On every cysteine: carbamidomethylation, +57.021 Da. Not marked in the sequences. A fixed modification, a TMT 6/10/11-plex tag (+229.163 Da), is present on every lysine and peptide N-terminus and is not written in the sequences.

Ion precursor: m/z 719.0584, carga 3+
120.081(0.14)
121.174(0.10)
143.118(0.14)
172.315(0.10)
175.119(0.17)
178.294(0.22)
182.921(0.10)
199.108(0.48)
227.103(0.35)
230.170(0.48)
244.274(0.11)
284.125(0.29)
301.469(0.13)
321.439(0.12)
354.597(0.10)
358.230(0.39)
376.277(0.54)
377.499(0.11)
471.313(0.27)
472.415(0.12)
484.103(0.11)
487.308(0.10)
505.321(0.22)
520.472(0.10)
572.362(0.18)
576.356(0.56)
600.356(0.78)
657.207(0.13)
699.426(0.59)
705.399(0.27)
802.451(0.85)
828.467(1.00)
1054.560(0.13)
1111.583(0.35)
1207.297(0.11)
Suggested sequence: QLEVEPEGLEPEAEK
Chance of being right: 0.99
Molecular formula: C89[13C]8H157N19[15N]2O33
Calculated monoisotopic mass: 2154.1462 Da
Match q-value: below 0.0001
Species: Mus musculus
Observed mass: 2154.153 Da
Stretches of unproven order: P6-E7, L9-E10
Explained peaks:
ion	m/z
b5	828.467
y5	802.451
b3	600.356
b4	699.426
y3	576.356
y1	376.277
cleaved tag	230.170
int(EP-CO)	199.108
b1	358.230
int(EP)	227.103
b8	1111.583
int(PEG)	284.125
b2	471.313
y4	705.399
y2	505.321
a3	572.362
b7	1054.560
y2-H2O	487.308

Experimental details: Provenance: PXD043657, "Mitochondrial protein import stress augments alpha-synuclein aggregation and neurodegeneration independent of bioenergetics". The biological material was derived from Mus musculus. Sample conditions: material: spinal cord, Triton X-100 insoluble fraction; extract: 0.5% Triton X-100 insoluble fraction. Digestion of the proteins employed trypsin. Data were collected on Orbitrap Fusion Lumos.